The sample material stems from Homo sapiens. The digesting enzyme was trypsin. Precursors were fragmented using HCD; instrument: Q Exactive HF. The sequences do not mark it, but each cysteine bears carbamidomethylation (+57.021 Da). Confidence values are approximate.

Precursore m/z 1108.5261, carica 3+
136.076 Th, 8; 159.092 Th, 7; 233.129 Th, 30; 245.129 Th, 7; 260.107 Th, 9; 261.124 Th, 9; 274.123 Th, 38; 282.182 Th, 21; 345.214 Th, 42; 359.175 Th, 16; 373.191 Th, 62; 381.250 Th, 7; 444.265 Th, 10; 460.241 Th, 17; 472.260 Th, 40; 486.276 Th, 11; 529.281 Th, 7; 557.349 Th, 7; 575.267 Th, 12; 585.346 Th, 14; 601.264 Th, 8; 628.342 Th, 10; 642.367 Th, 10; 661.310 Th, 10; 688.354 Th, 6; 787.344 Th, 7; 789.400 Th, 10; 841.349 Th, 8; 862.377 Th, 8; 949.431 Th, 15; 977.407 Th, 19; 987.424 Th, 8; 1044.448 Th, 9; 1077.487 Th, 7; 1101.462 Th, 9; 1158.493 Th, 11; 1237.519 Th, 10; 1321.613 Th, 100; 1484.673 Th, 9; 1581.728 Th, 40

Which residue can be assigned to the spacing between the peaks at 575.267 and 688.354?
For a gap of 113.087, the match is leucine or isoleucine (L/I), with residue mass 113.084.

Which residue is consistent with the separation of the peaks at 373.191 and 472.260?
They sit 99.069 apart, and that matches valine (V) (residue mass 99.068).

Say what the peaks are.
345.214 y3 +PTK; 460.241 y4 +D; 575.267 y5 +D; 688.354 y6 +I; 789.400 y7 +T; 949.431 y8 +C; 1077.487 y9 +Q; 1321.613 y11 +PF; 661.310 y11 2+; 1484.673 y12 +Y; 1581.728 y13 +P; 274.123 b2 +LC; 373.191 b3 +V; 472.260 b4 +V; 585.346 b5 +L; 642.367 b6 +G; 444.265 a4; 557.349 a5; 233.129 int. PY-CO; 245.129 int. PF; 260.107 int. CV; 261.124 int. PY; 359.175 int. CVV; 136.076 Y immonium; 159.092 W immonium

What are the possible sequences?
LCVVLGPYGPEWQENPYPFQCTIDDPTK (0.99)